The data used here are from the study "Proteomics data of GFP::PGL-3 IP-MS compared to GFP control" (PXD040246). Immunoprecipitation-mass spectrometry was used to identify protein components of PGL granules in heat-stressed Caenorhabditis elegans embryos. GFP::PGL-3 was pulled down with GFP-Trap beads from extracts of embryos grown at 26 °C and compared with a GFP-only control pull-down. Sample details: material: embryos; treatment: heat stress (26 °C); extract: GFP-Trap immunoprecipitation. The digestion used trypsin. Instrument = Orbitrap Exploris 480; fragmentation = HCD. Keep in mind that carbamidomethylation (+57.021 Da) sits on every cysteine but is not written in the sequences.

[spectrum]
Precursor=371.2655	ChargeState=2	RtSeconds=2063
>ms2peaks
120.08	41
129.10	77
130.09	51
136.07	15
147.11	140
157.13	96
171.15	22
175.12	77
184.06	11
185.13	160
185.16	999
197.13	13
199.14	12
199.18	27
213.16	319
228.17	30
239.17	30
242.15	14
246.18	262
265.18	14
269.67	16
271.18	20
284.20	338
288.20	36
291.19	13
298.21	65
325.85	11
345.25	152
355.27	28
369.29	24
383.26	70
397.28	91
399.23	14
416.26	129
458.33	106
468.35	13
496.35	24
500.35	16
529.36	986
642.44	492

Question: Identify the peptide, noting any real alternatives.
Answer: VLAIVVK - 0.90; VIALVVK - 0.10
I/L variants: identical fragment masses.

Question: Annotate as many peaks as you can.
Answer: 129.10 is y1-H2O, 130.09 is y1-NH3, 147.11 is y1, 171.15 is internal VV-CO, 185.16 is a2, 199.14 is internal VV, 213.16 is b2, 228.17 is y2-H2O, 246.18 is y2, 284.20 is b3, 298.21 is internal LAI, 345.25 is y3, 369.29 is a4, 383.26 is internal AIVV, 397.28 is b4, 458.33 is y4, 468.35 is a5, 496.35 is b5

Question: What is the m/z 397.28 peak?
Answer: The peak at m/z 397.28 is assigned to b4, which represents the first 4 residues (VLAI), charge 1+.

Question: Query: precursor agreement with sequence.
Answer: Referenced to the computed m/z of 371.2653, the error is +0.6 ppm.